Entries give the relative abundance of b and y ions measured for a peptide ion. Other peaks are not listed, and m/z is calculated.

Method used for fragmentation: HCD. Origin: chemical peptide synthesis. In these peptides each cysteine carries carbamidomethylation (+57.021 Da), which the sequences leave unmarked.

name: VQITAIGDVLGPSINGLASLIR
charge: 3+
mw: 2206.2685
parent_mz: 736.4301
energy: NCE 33
peakList:
  175.119: 0.20  # y1
  228.134: 0.64  # b2
  288.203: 0.08  # y2
  341.218: 0.15  # b3
  401.287: 0.06  # y3
  442.266: 0.08  # b4
  488.319: 0.22  # y4
  513.303: 0.21  # b5
  559.356: 0.35  # y5
  570.840: 0.33  # y11²⁺
  599.351: 0.10  # y12²⁺
  626.387: 0.15  # b6
  672.440: 0.12  # y6
  683.409: 0.03  # b7
  729.462: 0.53  # y7
  798.436: 0.30  # b8
  843.505: 1.00  # y8
  897.504: 0.18  # b9
  956.589: 0.24  # y9
  1010.588: 0.07  # b10
  1043.621: 0.32  # y10
  1067.609: 0.04  # b11
  1140.674: 0.75  # y11
  1197.695: 0.93  # y12
  1310.779: 0.21  # y13
  1581.896: 0.03  # y16

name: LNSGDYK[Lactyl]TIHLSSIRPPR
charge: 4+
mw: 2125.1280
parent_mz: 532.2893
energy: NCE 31
peakList:
  175.119: 0.73  # y1
  228.134: 0.58  # b2
  272.172: 0.92  # y2
  369.224: 0.17  # y3
  401.200: 0.21  # b10³⁺
  406.741: 0.14  # y7²⁺
  463.283: 0.34  # y8²⁺
  492.960: 0.16  # y12³⁺
  496.916: 0.02  # b13³⁺
  585.656: 0.24  # y14³⁺
  588.354: 0.15  # y10²⁺
  604.664: 0.21  # y15³⁺
  633.674: 0.39  # y16³⁺
  638.878: 1.00  # y11²⁺
  650.278: 0.30  # b6
  651.346: 0.18  # b17³⁺
  701.354: 0.11  # b12²⁺
  738.936: 0.75  # y12²⁺
  812.474: 0.08  # y7
  820.468: 0.34  # y13²⁺
  877.981: 0.06  # y14²⁺
  906.492: 0.34  # y15²⁺
  950.008: 0.16  # y16²⁺
  951.442: 0.11  # b8

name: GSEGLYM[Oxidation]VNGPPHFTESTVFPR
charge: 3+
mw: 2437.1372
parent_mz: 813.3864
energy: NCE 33
peakList:
  145.061: 0.22  # b2
  175.119: 0.24  # y1
  272.172: 0.30  # y2
  274.103: 0.10  # b3
  331.125: 0.20  # b4
  419.240: 0.21  # y3
  444.209: 0.06  # b5
  518.309: 0.07  # y4
  610.807: 0.19  # y10²⁺
  619.356: 0.05  # y5
  659.333: 0.10  # y11²⁺
  706.388: 0.23  # y6
  707.859: 1.00  # y12²⁺
  736.370: 0.40  # y13²⁺
  754.308: 0.04  # b7
  793.392: 0.61  # y14²⁺
  835.431: 0.18  # y7
  842.926: 0.47  # y15²⁺
  853.376: 0.03  # b8
  916.443: 0.43  # y16²⁺
  936.479: 0.53  # y8
  997.975: 0.36  # y17²⁺
  1054.517: 0.04  # y18²⁺
  1083.028: 0.10  # y19²⁺
  1083.547: 0.68  # y9
  1220.606: 0.22  # y10
  1317.659: 0.54  # y11
  1414.711: 0.29  # y12
  1471.733: 0.23  # y13
  1585.776: 0.14  # y14

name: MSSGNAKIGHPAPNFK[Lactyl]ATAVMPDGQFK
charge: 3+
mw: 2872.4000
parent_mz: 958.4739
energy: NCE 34
peakList:
  147.113: 0.12  # y1
  294.181: 0.13  # y2
  346.174: 0.03  # y6²⁺
  422.240: 0.04  # y3
  479.261: 0.32  # y4
  594.288: 0.04  # y5
  691.341: 1.00  # y6
  755.367: 0.03  # b15²⁺
  822.381: 0.55  # y7
  861.930: 0.03  # y15²⁺
  921.450: 0.43  # y8
  945.975: 0.03  # y17²⁺
  992.487: 0.30  # y9
  1093.535: 0.39  # y10
  1099.557: 0.04  # y20²⁺
  1164.572: 0.40  # y11
  1364.688: 0.09  # y12
  1509.727: 0.35  # b15
  1511.756: 0.15  # y13

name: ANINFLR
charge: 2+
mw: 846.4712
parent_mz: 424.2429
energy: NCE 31
peakList:
  175.119: 0.38  # y1
  186.087: 0.80  # b2
  288.203: 0.22  # y2
  299.171: 0.05  # b3
  331.703: 0.01  # y5²⁺
  388.724: 0.01  # y6²⁺
  413.214: 0.02  # b4
  435.271: 0.46  # y3
  549.314: 1.00  # y4
  560.283: 0.08  # b5
  662.398: 0.90  # y5
  776.441: 0.11  # y6

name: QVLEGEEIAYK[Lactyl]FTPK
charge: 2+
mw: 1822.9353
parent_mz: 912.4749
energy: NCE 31
peakList:
  147.113: 0.22  # y1
  228.134: 0.99  # b2
  244.166: 1.00  # y2
  341.218: 0.41  # b3
  345.213: 0.39  # y3
  463.753: 0.02  # y7²⁺
  470.261: 0.07  # b4
  492.282: 0.17  # y4
  527.282: 0.02  # b5
  656.325: 0.01  # b6
  692.398: 0.34  # y5
  742.369: 0.04  # y12²⁺
  785.368: 0.10  # b7
  790.896: 0.03  # b13²⁺
  848.446: 0.02  # y14²⁺
  855.461: 0.29  # y6
  898.452: 0.04  # b8
  926.498: 0.51  # y7
  969.489: 0.04  # b9
  1039.582: 0.20  # y8
  1168.625: 0.22  # y9
  1297.667: 0.10  # y10
  1354.689: 0.47  # y11
  1479.737: 0.01  # b12
  1483.731: 0.27  # y12
  1580.784: 0.01  # b13
  1596.816: 0.17  # y13
  1695.884: 0.01  # y14

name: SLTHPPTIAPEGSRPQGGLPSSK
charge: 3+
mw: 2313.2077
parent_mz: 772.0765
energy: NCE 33
peakList:
  147.113: 0.47  # y1
  201.123: 0.29  # b2
  234.145: 0.07  # y2
  302.171: 0.08  # b3
  418.230: 0.17  # y4
  439.230: 0.25  # b4
  536.283: 0.21  # b5
  698.863: 0.09  # y14²⁺
  889.973: 0.20  # y18²⁺
  938.500: 1.00  # y19²⁺
  1007.029: 0.09  # y20²⁺
  1026.569: 0.46  # y10
  1057.553: 0.19  # y21²⁺
  1396.718: 0.20  # y14

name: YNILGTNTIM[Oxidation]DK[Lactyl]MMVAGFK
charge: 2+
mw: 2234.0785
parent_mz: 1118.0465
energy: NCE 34
peakList:
  147.113: 0.16  # y1
  278.114: 1.00  # b2
  294.181: 0.06  # y2
  351.203: 0.08  # y3
  391.198: 0.22  # b3
  422.240: 0.25  # y4
  521.308: 0.06  # y5
  652.349: 0.08  # y6
  783.389: 0.06  # y7

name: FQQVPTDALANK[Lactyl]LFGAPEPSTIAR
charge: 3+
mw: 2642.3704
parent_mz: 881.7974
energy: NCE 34
peakList:
  175.119: 0.11  # y1
  246.156: 0.03  # y2
  276.134: 0.27  # b2
  322.690: 0.04  # y6²⁺
  404.193: 0.36  # b3
  435.738: 0.07  # y8²⁺
  460.288: 0.02  # y4
  471.256: 0.02  # y9²⁺
  503.261: 0.18  # b4
  547.320: 0.01  # y5
  573.301: 0.01  # y11²⁺
  644.373: 0.41  # y6
  693.357: 0.05  # b12²⁺
  773.415: 0.05  # y7
  870.468: 1.00  # y8
  887.426: 0.05  # b8
  941.505: 0.12  # y9
  998.527: 0.49  # y10
  1000.510: 0.09  # b9
  1071.547: 0.04  # b10
  1145.595: 0.51  # y11
  1185.590: 0.04  # b11
  1258.679: 0.18  # y12
  1385.706: 0.05  # b12
  1458.795: 0.02  # y13
  1572.838: 0.03  # y14

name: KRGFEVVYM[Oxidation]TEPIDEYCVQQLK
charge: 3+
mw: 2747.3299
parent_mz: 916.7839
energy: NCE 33
peakList:
  147.113: 1.00  # y1
  260.197: 0.45  # y2
  388.255: 0.28  # y3
  516.314: 0.48  # y4
  591.777: 0.27  # y9²⁺
  615.382: 0.47  # y5
  1227.619: 0.20  # b10
  1356.662: 0.37  # b11